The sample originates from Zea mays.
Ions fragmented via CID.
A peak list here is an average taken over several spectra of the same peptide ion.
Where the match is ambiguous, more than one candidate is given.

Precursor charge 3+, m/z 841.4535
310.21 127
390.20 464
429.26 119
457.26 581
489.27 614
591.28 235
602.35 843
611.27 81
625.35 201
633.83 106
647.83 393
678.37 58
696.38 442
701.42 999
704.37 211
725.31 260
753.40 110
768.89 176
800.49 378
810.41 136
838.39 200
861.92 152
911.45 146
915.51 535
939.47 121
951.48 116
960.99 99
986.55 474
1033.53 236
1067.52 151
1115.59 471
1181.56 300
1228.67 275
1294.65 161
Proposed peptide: LTLEPAAGGEQNILEADVVLVSAGR [99%]
Chemical formula: C109H184N30O38; Calculated monoisotopic mass: 2521.3388 Da; Explained intensity: 77%; Bonds covered: 16 of 24; Stretches of unproven order: L1-E4, P5-A6, G9-E10, S22-R25
Identified fragments: 310.21 [b3-18], 390.20 [y4], 429.26 [a4], 457.26 [b4], 489.27 [y5], 602.35 [y6], 625.35 [b6], 678.37 [b7-18], 696.38 [b7], 701.42 [y7], 753.40 [b8], 800.49 [y8], 915.51 [y9], 939.47 [b10], 986.55 [y10], 1033.53 [y21^2], 1067.52 [b11], 1115.59 [y11], 1181.56 [b12], 1228.67 [y12], 1294.65 [b13]